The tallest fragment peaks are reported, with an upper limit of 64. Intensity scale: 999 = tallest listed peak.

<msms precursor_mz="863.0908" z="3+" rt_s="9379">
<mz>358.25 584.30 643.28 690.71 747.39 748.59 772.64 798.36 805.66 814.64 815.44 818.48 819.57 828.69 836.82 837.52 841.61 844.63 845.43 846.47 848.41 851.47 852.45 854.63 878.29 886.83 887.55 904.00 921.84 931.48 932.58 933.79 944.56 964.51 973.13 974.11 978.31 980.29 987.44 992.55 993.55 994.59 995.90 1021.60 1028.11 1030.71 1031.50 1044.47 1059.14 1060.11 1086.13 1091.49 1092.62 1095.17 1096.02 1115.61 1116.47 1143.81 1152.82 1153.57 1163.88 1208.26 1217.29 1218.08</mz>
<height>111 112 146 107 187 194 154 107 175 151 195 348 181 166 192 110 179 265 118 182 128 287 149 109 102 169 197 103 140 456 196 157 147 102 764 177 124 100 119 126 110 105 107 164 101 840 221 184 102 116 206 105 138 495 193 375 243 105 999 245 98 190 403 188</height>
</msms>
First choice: GPEDEDGDYIVDHTIIAYLLNPK [99%]
Mass error: +0.6 ppm; Bond coverage: 14 of 22; Measured neutral mass: 2586.251 Da; Order not fixed by the main ion series: G1-P2, D8-Y9, I10-T14, N21-K23
Annotated peaks: y3 358.25, y5 584.30, y6 747.39, y7 818.48, y8 931.48, y9 1044.47, y14 2+ 805.66, y16 2+ 944.56, y17 2+ 973.13, y18 2+ 1030.71, y19 2+ 1095.17, y20 2+ 1152.82, y21 2+ 1217.29, b9 978.31, b19 2+ 1059.14, b20 2+ 1115.61, y7 isotope 819.57, y8 isotope 932.58

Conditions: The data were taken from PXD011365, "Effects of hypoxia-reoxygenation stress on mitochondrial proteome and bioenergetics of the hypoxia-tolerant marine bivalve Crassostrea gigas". Biological source: Magallana gigas. Peptides were produced with trypsin as the protease. Peptide fragmentation: CID. MS2 resolution: low (0.5 m/z tolerance).